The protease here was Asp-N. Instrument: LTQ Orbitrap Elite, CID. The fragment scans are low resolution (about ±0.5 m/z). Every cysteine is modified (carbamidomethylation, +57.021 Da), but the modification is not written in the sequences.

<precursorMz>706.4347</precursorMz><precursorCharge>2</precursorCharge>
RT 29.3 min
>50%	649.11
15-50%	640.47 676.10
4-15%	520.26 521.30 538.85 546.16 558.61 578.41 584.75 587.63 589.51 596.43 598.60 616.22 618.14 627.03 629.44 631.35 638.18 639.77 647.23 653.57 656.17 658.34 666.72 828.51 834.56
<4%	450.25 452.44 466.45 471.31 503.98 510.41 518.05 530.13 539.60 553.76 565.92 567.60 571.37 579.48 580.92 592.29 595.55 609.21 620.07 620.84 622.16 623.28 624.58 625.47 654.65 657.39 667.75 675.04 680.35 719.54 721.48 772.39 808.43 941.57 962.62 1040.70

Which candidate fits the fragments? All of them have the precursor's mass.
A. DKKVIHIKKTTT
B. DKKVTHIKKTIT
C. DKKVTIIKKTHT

Pick A, DKKVIHIKKTTT. The counts of b and y ions that match are 15 for A, 8 for B and 8 for C.

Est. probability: 0.99
Explained peaks: y4 = 450.25, y5 = 578.41, y7 = 828.51, y8 = 941.57, y9 = 1040.70, y11++ = 649.11, b6 = 721.48, b7 = 834.56, b8 = 962.62, b10++ = 596.43, b11++ = 647.23, y5 isotope = 579.48